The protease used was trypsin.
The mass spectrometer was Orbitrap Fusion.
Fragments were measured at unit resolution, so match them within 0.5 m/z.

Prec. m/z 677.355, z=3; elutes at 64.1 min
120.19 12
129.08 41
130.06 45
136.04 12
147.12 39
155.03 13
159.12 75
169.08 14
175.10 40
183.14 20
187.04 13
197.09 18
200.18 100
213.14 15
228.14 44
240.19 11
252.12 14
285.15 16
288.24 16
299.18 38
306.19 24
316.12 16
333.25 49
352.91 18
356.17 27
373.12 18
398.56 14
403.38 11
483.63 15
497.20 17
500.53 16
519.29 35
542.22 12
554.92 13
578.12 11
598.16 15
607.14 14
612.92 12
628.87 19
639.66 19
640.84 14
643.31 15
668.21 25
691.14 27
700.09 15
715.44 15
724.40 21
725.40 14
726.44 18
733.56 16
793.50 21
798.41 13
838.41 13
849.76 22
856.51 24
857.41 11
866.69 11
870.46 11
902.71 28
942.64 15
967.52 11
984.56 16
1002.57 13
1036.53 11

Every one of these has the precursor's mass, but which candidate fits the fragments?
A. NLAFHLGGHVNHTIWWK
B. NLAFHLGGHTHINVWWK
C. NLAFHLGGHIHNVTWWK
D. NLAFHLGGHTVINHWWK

Choice A (NLAFHLGGHVNHTIWWK). b and y ions with a match: 16 for A, 12 for B, 12 for C and 12 for D.

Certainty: firm, 99%
Peaks accounted for: 147.12: y1 +K | 333.25: y2 +W | 519.29: y3 +W | 870.46: y6 +HTI | 984.56: y7 +N | 542.22: y8(2+) +V | 724.40: y12(2+) | 866.69: y14(2+) +FH | 228.14: b2 +NL | 299.18: b3 +A | 700.09: b13(2+) | 849.76: b15(2+) +IW | 942.64: b16(2+) +W | 129.08: y1-H2O | 130.06: y1-NH3 | 967.52: y7-NH3 | 200.18: a2 | 639.66: y10(2+) or y16(3+) | 715.44: y5-H2O or y12-H2O(2+) | 120.19: imm F | 159.12: imm W